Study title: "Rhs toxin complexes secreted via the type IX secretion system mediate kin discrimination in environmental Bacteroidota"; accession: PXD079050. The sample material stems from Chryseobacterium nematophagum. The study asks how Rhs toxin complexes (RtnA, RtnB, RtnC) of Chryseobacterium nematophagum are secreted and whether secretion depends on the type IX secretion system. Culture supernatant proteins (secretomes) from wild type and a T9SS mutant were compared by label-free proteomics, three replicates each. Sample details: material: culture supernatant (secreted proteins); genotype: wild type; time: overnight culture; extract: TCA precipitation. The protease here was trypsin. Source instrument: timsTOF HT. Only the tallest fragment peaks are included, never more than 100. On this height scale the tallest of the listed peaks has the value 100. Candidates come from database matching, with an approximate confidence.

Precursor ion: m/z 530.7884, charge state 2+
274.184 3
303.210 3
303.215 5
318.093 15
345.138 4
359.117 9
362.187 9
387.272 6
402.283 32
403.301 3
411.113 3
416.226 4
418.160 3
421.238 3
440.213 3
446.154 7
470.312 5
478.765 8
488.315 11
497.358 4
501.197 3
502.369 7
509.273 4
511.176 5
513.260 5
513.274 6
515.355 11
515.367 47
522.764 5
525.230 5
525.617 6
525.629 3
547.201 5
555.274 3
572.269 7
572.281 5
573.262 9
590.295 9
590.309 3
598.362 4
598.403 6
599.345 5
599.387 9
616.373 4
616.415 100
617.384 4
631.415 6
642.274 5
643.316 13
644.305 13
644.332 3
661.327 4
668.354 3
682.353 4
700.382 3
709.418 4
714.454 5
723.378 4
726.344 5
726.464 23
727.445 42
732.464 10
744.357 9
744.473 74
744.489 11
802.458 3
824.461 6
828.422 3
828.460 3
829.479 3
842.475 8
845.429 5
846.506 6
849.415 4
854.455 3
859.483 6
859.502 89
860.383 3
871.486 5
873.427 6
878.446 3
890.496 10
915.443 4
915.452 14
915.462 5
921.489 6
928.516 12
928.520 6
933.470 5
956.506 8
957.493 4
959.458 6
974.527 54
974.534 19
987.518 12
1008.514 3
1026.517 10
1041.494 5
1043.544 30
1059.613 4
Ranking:
  SNDQTIVRK | 99%
Mods: none | Calculated mass: 1059.5673 Da | Precursor error: -4.7 ppm | Matched intensity: 44% | Bonds covered: 6 of 8 | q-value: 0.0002 | Organism: Chryseobacterium nematophagum | Residues the ladder does not order: S1-N2, R8-K9
What each peak is: 303.215 (y2) | 402.283 (y3) | 470.312 (int TIVR) | 478.765 (y8-17^2) | 497.358 (y4-18) | 515.367 (y4) | 598.403 (y5-18) | 599.387 (y5-17) | 616.415 (y5) | 642.274 (b6-17) | 726.464 (y6-18) | 727.445 (y6-17) | 744.473 (y6) | 842.475 (y7-17) | 859.502 (y7)